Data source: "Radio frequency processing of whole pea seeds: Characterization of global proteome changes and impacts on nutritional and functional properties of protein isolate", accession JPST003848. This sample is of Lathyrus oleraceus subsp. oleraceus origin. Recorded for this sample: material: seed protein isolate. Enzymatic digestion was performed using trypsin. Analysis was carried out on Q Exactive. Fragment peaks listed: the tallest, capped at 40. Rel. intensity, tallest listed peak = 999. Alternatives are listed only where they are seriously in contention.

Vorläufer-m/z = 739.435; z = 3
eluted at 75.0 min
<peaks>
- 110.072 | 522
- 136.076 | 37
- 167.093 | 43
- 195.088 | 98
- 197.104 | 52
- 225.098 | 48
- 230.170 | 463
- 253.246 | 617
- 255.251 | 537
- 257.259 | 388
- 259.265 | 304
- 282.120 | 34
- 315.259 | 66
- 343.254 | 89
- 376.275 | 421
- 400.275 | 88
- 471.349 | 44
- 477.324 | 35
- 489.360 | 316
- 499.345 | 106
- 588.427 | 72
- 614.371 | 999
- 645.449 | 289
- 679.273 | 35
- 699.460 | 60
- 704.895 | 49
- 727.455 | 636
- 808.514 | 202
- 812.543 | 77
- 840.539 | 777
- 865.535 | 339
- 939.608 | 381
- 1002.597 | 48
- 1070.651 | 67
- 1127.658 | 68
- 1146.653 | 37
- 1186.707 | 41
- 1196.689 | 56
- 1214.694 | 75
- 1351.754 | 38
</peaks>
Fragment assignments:
614.371: b4
840.539: b6
727.455: b5
110.072: imm. H
230.170: cleaved tag
376.275: y1
939.608: b7
865.535: y6
489.360: y2
645.449: y4
808.514: y5
499.345: b3
195.088: int HG
343.254: b1
400.275: b2
812.543: a6
1214.694: b10
588.427: y3
1070.651: b8
315.259: a1
699.460: a5
1196.689: b10-H2O
197.104: int SH-CO
704.895: b12^2+
225.098: int SH
1002.597: y7
471.349: a3
167.093: int HG-CO
1186.707: a10
1351.754: b11
136.076: imm. Y
1146.653: y9
282.120: int GSH
Peptide matches:
1. (+229.16)-LGVDILVMGSHGYGVIK(+229.16) - 99%
Chemical formula: C96[13C]8H172N22[15N]2O26S
Theoretical neutral mass: 2215.2804 Da
Bonds covered: 15 of 16